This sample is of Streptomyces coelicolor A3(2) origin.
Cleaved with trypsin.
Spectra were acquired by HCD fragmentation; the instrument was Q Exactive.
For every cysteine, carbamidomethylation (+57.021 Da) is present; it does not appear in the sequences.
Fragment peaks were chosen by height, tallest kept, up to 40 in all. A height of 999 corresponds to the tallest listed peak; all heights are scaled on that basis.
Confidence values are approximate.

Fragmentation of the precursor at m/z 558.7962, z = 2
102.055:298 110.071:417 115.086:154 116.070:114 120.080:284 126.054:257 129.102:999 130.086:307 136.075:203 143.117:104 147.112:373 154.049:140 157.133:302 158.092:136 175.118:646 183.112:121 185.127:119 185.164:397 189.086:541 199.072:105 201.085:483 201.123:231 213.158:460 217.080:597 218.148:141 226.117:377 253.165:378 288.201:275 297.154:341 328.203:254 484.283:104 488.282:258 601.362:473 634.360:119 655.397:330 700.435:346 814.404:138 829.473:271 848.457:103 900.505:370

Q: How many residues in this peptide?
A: 10 residues.

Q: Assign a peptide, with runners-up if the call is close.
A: SEAEVLAELR
Certainty: firm, 99%

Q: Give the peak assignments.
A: 175.12 -> y1+ | 288.20 -> y2+ | 488.28 -> y4+ | 601.36 -> y5+ | 700.44 -> y6+ | 829.47 -> y7+ | 900.51 -> y8+ | 217.08 -> b2+ | 158.09 -> y1-NH3+ | 199.07 -> b2-H2O+ | 189.09 -> a2+ | 102.06 -> imm(E)

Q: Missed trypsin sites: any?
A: Zero missed sites.

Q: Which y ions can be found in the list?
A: y1, y2, y4, y5, y6, y7 and y8.